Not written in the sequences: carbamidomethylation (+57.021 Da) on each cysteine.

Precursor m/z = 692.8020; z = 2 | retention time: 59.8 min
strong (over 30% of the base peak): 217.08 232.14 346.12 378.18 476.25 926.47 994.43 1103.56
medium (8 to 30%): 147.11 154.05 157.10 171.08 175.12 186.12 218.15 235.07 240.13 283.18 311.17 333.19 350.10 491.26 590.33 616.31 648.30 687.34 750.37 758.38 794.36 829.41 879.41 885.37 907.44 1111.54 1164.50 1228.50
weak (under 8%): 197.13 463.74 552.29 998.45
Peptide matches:
1. GVSM[Oxidation]DECVLCAK [0.99]
Theoretical neutral mass: 1383.5833 Da | Species: Rattus norvegicus | Order not shown by the fragments: G1-V2, S3-M4
Peak identities: 147.11 y1 | 218.15 y2 | 378.18 y3 | 491.26 y4 | 590.33 y5 | 750.37 y6 | 879.41 y7 | 994.43 y8 | 1228.50 y10 | 157.10 b2 | 1164.50 y10-CH4SO | 350.10 SM[Oxidation]D internal
Likely also present: TDELPAAAPADSAR (2+), giving 175.12 y1 | 217.08 b2 | 333.19 y3 | 346.12 b3 | 616.31 y6 | 687.34 y7 | 758.38 y8 | 926.47 y10

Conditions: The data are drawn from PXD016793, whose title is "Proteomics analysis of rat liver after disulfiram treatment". Source organism: Rattus norvegicus. Conditions of this sample: strain: Sprague-Dawley; material: liver; treatment: none (standard diet alone); dose: 0 mg/kg body weight; medium: standard diet; time: 12 weeks. The protein sample was treated with trypsin for digestion. The fragmentation method was HCD, and the measurements were made on Q Exactive.